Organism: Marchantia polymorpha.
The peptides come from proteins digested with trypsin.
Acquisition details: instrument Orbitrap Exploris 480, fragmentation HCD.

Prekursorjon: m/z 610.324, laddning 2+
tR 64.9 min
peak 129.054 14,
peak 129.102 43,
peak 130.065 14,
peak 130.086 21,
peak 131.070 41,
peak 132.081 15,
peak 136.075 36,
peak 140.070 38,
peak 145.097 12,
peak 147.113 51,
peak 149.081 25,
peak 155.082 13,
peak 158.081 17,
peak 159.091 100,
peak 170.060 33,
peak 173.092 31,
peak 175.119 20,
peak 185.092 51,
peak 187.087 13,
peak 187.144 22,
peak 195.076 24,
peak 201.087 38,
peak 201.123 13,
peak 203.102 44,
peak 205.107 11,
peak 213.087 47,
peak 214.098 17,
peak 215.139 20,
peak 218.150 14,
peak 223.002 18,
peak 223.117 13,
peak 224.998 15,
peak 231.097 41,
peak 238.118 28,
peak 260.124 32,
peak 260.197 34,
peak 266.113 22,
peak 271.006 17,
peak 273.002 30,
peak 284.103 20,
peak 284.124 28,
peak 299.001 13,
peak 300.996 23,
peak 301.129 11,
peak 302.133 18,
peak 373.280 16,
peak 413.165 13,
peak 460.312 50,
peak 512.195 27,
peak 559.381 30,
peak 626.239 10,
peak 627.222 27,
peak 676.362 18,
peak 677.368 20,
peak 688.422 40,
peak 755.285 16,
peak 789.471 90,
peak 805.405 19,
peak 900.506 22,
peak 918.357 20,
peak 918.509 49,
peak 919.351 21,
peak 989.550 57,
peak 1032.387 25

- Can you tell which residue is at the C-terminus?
  The residue is lysine (K).

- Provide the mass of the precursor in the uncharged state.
  1218.633 Da = 2 × (m/z − 1.00728).

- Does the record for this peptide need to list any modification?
  No reportable modification.

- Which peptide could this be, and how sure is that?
  - ETAETEVSLLK 99%

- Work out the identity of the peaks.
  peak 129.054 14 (?),
peak 129.102 43 (y(1)-H2O),
peak 130.065 14 (?),
peak 130.086 21 (y(1)-NH3),
peak 131.070 41 (?),
peak 132.081 15 (?),
peak 136.075 36 (?),
peak 140.070 38 (?),
peak 145.097 12 (?),
peak 147.113 51 (y(1)),
peak 149.081 25 (?),
peak 155.082 13 (?),
peak 158.081 17 (?),
peak 159.091 100 (?),
peak 170.060 33 (?),
peak 173.092 31 (?),
peak 175.119 20 (?),
peak 185.092 51 (?),
peak 187.087 13 (?),
peak 187.144 22 (?),
peak 195.076 24 (?),
peak 201.087 38 (?),
peak 201.123 13 (?),
peak 203.102 44 (a(2)),
peak 205.107 11 (?),
peak 213.087 47 (b(2)-H2O),
peak 214.098 17 (?),
peak 215.139 20 (?),
peak 218.150 14 (?),
peak 223.002 18 (?),
peak 223.117 13 (?),
peak 224.998 15 (?),
peak 231.097 41 (b(2)),
peak 238.118 28 (?),
peak 260.124 32 (?),
peak 260.197 34 (y(2)),
peak 266.113 22 (?),
peak 271.006 17 (?),
peak 273.002 30 (?),
peak 284.103 20 (?),
peak 284.124 28 (b(3)-H2O),
peak 299.001 13 (?),
peak 300.996 23 (?),
peak 301.129 11 (?),
peak 302.133 18 (b(3)),
peak 373.280 16 (y(3)),
peak 413.165 13 (b(4)-H2O),
peak 460.312 50 (y(4)),
peak 512.195 27 (?),
peak 559.381 30 (y(5)),
peak 626.239 10 (?),
peak 627.222 27 (?),
peak 676.362 18 (?),
peak 677.368 20 (?),
peak 688.422 40 (y(6)),
peak 755.285 16 (?),
peak 789.471 90 (y(7)),
peak 805.405 19 (?),
peak 900.506 22 (y(8)-H2O),
peak 918.357 20 (?),
peak 918.509 49 (y(8)),
peak 919.351 21 (?),
peak 989.550 57 (y(9)),
peak 1032.387 25 (?)

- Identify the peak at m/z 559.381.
  The signal at m/z 559.381 corresponds to y(5), namely the last 5 residues (VSLLK), charge 1+.

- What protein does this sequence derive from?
  Uncharacterized protein (AXG93_903s1110, A0A176VZB9), residues 1227 to 1237.

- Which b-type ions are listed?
  b2 and b3.

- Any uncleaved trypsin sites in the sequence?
  Zero missed sites.